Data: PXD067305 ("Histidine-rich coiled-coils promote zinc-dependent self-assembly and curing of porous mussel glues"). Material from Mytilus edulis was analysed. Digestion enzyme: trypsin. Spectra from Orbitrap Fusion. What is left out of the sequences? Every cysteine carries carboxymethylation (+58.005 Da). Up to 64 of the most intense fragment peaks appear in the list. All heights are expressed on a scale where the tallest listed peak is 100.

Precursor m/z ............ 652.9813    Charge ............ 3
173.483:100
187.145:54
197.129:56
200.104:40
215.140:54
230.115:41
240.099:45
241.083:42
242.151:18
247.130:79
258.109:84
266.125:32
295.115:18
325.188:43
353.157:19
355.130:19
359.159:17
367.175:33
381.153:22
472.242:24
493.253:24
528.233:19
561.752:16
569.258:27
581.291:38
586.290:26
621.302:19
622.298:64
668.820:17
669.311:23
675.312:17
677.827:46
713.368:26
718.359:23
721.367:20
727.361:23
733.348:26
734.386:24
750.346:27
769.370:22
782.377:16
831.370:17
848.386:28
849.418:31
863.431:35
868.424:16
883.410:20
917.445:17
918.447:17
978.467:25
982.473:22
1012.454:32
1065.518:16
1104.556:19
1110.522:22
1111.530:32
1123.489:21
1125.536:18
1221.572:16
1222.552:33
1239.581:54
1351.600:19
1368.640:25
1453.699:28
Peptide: LTQENFDLQHQVQELD
Certainty: 0.99
Chemical formula: C84H129N23O31
Precursor error: -0.2 ppm
Intensity explained: 35%
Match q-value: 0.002
Source protein: Paramyosin (MEDL_24660, A0A8S3RM96)
Residues: 206-221
Taxon: Mytilus edulis
Precursor neutral mass: 1955.922 Da
Specificity: one end was not made by the enzyme
What each peak is: [(187.145, "a2"), (197.129, "b2-H2O"), (215.140, "b2"), (247.130, "y2"), (325.188, "b3-H2O"), (359.159, "internal TQE"), (472.242, "b4"), (493.253, "internal QHQV"), (569.258, "b5-NH3"), (586.290, "b5"), (668.820, "b11-H2O^2+"), (669.311, "b11-NH3^2+"), (677.827, "b11^2+"), (718.359, "b12-H2O^2+"), (727.361, "b12^2+"), (733.348, "b6"), (782.377, "b13-H2O^2+"), (848.386, "b7"), (868.424, "y7"), (978.467, "y8-H2O"), (1453.699, "b12")]